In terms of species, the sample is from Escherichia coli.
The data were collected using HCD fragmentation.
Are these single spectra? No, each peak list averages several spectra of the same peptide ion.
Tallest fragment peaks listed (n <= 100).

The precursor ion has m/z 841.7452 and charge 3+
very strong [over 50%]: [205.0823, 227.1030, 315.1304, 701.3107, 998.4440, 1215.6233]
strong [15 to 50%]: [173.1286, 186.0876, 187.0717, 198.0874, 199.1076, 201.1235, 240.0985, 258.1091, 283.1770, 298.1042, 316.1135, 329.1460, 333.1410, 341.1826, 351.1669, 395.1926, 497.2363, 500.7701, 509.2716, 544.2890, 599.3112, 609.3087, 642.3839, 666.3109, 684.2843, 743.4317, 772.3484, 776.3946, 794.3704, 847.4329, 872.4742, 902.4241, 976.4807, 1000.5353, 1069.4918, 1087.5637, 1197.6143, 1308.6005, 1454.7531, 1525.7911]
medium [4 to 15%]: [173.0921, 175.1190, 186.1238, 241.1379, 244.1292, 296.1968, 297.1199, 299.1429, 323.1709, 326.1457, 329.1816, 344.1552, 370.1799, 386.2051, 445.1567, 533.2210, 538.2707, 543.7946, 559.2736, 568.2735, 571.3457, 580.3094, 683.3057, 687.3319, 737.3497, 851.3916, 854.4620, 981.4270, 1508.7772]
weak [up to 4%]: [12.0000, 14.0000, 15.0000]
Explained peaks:
y2 205.0823
y3 333.1410
y5 533.2210
y7 701.3107
y8 772.3484
y10 998.4440
y14 1308.6005
y22 3+ 737.3497
b2 201.1235
b5 571.3457
b6 642.3839
b7 743.4317
b8 872.4742
b9 1000.5353
b9 2+ 500.7701
b10 1087.5637
b10 2+ 544.2890
b11 1215.6233
b14 1454.7531
b15 1525.7911
y2-H2O 187.0717
y3-H2O 315.1304
y3-NH3 316.1135
y4-NH3 445.1567
y7-H2O 683.3057
y7-NH3 684.2843
y10-NH3 981.4270
b3-H2O 296.1968
b8-H2O 854.4620
b11-H2O 1197.6143
b11-H2O 2+ 599.3112
a2 173.1286
int AT 173.0921
int QG 186.0876
int PE-CO 199.1076
int PE 227.1030
int EQ-H2O 240.0985
int EQ 258.1091
int QSQ-H2O 326.1457
int AEQ 329.1460
int KEA 329.1816
int QSQ 344.1552
int PEAP 395.1926
int PAAEQ 497.2363
Peptide call: LSIKEATEQSQPAAAPEAPAAEQGE
Certainty: 99%
PTMs: none
Formula: C106H171N29O42
Explained intensity: 71%
Backbone bonds with an ion: 16 of 24
Source protein: Polyribonucleotide nucleotidyltransferase (pnp, P05055)
Position in protein: 687-711
Taxon: Escherichia coli